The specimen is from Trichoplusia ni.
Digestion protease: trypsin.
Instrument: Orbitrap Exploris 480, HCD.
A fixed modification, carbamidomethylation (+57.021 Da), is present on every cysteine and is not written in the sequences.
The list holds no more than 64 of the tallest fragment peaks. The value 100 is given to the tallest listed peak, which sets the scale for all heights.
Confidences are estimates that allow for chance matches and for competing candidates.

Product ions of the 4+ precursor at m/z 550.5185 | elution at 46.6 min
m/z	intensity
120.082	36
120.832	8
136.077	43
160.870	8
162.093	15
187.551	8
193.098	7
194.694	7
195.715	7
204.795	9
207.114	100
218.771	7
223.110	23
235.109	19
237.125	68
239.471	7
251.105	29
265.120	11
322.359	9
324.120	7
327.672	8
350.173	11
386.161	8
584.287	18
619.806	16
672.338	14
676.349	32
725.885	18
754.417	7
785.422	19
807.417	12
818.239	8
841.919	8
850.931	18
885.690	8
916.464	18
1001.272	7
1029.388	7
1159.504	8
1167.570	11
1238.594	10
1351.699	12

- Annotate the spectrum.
  672.338 -> y6+, 785.422 -> y7+ +L, 916.464 -> y8+ +M, 1167.570 -> y10+ +NH, 584.287 -> y10++, 619.806 -> y11++ +A, 1351.699 -> y12+ +L, 676.349 -> y12++, 725.885 -> y13++ +V, 807.417 -> y14++ +Y, 850.931 -> y15++ +S, 235.109 -> b2+ +SF, 207.114 -> a2+, 223.110 -> internal YS-CO, 237.125 -> internal TY-CO, 251.105 -> internal YS, 265.120 -> internal TY, 350.173 -> internal SYV, 120.082 -> imm. F, 136.077 -> imm. Y

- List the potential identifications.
  SFTYSYVLANHMLTHTGEK, high, 99%